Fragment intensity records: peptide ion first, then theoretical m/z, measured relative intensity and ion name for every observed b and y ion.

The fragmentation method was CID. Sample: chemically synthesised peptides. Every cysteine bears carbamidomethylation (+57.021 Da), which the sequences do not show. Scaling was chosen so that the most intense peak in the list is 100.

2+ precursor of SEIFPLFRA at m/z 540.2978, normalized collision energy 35
217.082 / 23.0 = b2+
246.156 / 7.0 = y2+
302.184 / 8.0 = y5++
330.166 / 35.0 = b3+
375.719 / 1.0 = y6++
393.224 / 2.0 = y3+
432.261 / 17.0 = y7++
477.234 / 56.0 = b4+
495.774 / 13.0 = b8++
496.782 / 3.0 = y8++
506.309 / 1.0 = y4+
603.361 / 100.0 = y5+
750.430 / 50.0 = y6+
834.440 / 6.0 = b7+
863.514 / 30.0 = y7+
990.541 / 1.0 = b8+

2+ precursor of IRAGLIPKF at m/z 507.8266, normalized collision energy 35
252.663 / 1.0 = y4++
294.181 / 3.0 = y2+
361.240 / 3.0 = b7++
373.234 / 1.0 = y7++
391.234 / 37.0 = y3+
425.287 / 2.0 = b8++
511.335 / 1.0 = b5+
624.419 / 100.0 = b6+
849.567 / 3.0 = b8+

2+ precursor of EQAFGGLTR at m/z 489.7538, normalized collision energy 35
175.119 / 6.0 = y1+
223.640 / 1.0 = y4++
258.108 / 4.0 = b2+
276.167 / 28.0 = y2+
329.146 / 2.0 = b3+
361.203 / 5.0 = y7++
389.251 / 10.0 = y3+
446.272 / 19.0 = y4+
476.214 / 2.0 = b4+
503.294 / 100.0 = y5+
650.362 / 35.0 = y6+
721.399 / 25.0 = y7+